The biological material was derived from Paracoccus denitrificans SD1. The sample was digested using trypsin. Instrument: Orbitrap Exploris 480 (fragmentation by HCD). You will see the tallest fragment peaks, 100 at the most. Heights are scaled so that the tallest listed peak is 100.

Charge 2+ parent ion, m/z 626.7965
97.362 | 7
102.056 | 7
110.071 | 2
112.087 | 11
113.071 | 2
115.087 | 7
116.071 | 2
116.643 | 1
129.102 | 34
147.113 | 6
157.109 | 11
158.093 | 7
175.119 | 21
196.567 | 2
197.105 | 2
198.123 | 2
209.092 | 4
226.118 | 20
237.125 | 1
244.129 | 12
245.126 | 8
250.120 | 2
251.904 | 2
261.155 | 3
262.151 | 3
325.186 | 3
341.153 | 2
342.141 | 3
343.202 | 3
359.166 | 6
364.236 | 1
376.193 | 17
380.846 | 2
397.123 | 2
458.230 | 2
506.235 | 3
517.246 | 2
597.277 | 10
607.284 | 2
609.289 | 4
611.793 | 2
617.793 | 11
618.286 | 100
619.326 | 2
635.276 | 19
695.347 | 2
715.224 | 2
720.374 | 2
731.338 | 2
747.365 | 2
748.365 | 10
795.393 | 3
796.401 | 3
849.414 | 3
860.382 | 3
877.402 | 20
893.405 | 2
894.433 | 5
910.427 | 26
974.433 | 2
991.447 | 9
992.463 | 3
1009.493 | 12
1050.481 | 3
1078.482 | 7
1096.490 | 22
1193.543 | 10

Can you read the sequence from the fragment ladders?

The precursor is at m/z 626.7965, its charge is 2+, and its neutral mass is 1251.578 Da.

y series (read from the C-terminus; start 19.018, water plus a proton):
y1 175.119: +156.101 = R
y2 262.151: +87.032 = S
y3 376.193: +114.042 = N
y 747.365: +371.172 = an unresolved gap
y 910.427: +163.062 = Y
y 1096.490: +186.063 = a gap (could be W, or A + D, or E + G, in either order)
Between the last y ion and the whole peptide (MH+): 156.10 = R

Reading from the N-terminal end, the b series starts at a proton (1.007):
b 506.235: +505.228 = an unresolved gap
b 635.276: +129.041 = E
b 748.365: +113.089 = L/I
b 877.402: +129.037 = E
b 991.447: +114.045 = N
b 1078.482: +87.035 = S
MH+ minus water minus the last b ion: 156.09 = R

These steps get as far as R<186.063>YELENSR, leaving the gaps open. Read L as L or I.

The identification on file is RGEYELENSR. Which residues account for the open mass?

GE accounts for the 186.063 gap (calc. 186.064).
The peptide's calculated mass is 1251.584 Da.

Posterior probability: 0.99
Peak labels: y1 +R 175.119, y2 +S 262.151, y3 +N 376.193, y6 +ELE 747.365, y7 +Y 910.427, y9 +GE 1096.490, b4 506.235, b5 +E 635.276, b6 +L 748.365, b7 +E 877.402, b8 +N 991.447, b9 +S 1078.482, y1-18 157.109, y1-17 158.093, y2-17 245.126, y3-17 359.166, y7-17 893.405, b2-17 197.105, b6-17 731.338, b7-17 860.382, a5 607.284, a7 849.414, a9 1050.481, parent-18^2 617.793, parent-17^2 618.286, imm E 102.056, imm R-17 112.087